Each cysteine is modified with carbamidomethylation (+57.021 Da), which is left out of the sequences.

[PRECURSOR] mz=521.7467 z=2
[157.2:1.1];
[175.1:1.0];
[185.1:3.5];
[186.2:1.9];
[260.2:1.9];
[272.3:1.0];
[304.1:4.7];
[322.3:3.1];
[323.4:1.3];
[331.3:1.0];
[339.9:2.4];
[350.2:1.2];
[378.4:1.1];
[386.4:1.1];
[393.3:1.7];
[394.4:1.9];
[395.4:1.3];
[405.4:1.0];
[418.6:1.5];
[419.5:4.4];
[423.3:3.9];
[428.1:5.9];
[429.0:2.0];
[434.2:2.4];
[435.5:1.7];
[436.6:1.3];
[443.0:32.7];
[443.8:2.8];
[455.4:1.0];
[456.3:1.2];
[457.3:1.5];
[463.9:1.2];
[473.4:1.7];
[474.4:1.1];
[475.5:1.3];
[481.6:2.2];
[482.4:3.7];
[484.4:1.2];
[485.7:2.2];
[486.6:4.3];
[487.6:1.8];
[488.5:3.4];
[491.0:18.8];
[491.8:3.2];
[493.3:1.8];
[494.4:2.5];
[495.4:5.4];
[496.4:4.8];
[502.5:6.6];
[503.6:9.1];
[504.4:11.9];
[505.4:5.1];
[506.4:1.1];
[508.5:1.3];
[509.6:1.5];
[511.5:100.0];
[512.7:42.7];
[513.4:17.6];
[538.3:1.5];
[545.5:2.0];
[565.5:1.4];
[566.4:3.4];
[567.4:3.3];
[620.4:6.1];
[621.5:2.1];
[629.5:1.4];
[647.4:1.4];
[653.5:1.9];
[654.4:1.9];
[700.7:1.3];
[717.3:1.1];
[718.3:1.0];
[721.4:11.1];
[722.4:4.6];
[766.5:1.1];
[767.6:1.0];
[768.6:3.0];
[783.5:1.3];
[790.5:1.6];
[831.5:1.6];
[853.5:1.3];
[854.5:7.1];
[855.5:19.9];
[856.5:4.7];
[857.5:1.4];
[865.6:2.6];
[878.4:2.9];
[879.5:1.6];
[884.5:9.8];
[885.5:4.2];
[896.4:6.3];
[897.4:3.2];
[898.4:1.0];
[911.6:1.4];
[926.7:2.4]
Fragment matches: none made
Shortlist: unidentified
Observed mass: 1041.479 Da

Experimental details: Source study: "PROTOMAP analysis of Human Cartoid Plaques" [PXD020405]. The sample comes from Homo sapiens. Recorded for this sample: material: carotid atherosclerotic plaque tissue; clinical group: carotid atherosclerosis; method: SDS-PAGE in-gel tryptic digest, label-free LC-MS/MS; fraction: gel band 3. The protease here was trypsin. Ions fragmented via CID. Fragments were measured at unit resolution, so match them within 0.5 m/z.